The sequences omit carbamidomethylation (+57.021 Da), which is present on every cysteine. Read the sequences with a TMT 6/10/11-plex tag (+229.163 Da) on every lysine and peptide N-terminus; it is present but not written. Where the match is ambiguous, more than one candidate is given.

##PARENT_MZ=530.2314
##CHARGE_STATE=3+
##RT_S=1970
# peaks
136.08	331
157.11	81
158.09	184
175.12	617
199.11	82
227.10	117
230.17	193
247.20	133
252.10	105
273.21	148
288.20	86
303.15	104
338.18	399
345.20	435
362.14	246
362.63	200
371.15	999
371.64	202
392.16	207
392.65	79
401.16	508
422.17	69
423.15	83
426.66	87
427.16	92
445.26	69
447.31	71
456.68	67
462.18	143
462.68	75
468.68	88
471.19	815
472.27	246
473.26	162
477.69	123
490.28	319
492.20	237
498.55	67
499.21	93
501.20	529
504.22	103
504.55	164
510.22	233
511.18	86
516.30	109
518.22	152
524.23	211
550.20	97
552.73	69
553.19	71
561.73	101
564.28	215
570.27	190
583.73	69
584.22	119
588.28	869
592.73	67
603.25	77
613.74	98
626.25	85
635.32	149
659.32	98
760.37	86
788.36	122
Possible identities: unassigned
Measured neutral mass: 1587.672 Da

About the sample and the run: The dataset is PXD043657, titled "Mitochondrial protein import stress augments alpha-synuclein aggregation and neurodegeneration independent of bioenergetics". The sample was obtained from Mus musculus. Experimental condition: material: spinal cord, Triton X-100 insoluble fraction; extract: 0.5% Triton X-100 insoluble fraction. The sample was digested using trypsin. Data acquired on Orbitrap Fusion Lumos.